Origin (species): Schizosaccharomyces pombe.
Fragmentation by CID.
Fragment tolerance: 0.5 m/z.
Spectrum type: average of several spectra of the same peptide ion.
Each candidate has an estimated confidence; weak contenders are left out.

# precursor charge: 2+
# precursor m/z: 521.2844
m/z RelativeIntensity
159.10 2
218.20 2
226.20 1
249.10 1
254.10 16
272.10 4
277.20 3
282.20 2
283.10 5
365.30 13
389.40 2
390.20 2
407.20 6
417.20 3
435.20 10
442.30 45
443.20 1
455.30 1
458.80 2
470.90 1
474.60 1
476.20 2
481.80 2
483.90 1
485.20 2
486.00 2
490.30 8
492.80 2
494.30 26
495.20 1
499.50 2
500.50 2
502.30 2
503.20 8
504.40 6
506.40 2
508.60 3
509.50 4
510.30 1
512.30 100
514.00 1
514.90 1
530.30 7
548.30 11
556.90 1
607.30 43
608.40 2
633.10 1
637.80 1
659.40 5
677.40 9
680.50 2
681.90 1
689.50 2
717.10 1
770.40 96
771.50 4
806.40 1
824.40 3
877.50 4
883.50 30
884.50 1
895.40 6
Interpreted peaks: 365.30 y3 +FAK, 494.30 y4 +E, 607.30 y5 +I, 770.40 y6 +Y, 883.50 y7 +I, 442.30 y7++, 492.80 y8++ +T, 272.10 b3 +GTI, 435.20 b4 +Y, 548.30 b5 +I, 677.40 b6 +E, 824.40 b7 +F, 895.40 b8 +A, 254.10 b3-H2O, 417.20 b4-H2O, 530.30 b5-H2O, 659.40 b6-H2O, 877.50 b8-H2O, 407.20 a4, 512.30 p-H2O++, 495.20 y4 iso1, 608.40 y5 iso1, 771.50 y6 iso1, 884.50 y7 iso1
Suggested sequence: GTIYIEFAK
P(correct): 99%
Alternatives: none
Modifications: none
From protein: DNA-directed RNA polymerases I, II, and III subunit RPABC1 (rpb5, Q09191)
Organism: Schizosaccharomyces pombe